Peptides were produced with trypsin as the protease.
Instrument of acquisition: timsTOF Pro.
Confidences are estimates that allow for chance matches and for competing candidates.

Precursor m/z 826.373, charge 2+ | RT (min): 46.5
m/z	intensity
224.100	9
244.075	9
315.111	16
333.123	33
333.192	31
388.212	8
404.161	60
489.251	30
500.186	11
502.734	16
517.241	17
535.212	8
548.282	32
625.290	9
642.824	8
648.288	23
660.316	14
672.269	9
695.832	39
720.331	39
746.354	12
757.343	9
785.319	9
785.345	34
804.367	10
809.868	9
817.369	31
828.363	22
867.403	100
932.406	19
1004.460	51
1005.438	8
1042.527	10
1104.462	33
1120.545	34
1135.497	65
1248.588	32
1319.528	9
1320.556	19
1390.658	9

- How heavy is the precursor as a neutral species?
  A neutral mass of 1650.731 Da follows from (m/z − 1.00728) × 2.

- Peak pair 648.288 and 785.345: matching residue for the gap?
  The two peaks differ by 137.057; this matches histidine (H), residue mass 137.059.

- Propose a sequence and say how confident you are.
  C[+57.0215]TAAIMHFGN[+0.9840]SQWK
Conf.: near certain
Lower-ranked matches: nothing close

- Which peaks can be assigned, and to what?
  244.075 [b2-18]; 315.111 [b3-18]; 333.123 [b3]; 333.192 [y2]; 404.161 [b4]; 489.251 [a5]; 502.734 [y8^2]; 517.241 [b5]; 548.282 [y4]; 648.288 [b6]; 660.316 [y11^2]; 695.832 [y12^2]; 720.331 [y6]; 746.354 [y13^2]; 785.345 [b7]; 817.369 [p-18^2]; 867.403 [y7]; 932.406 [b8]; 1004.460 [y8]; 1104.462 [b10]; 1135.497 [y9]; 1248.588 [y10]; 1390.658 [y12]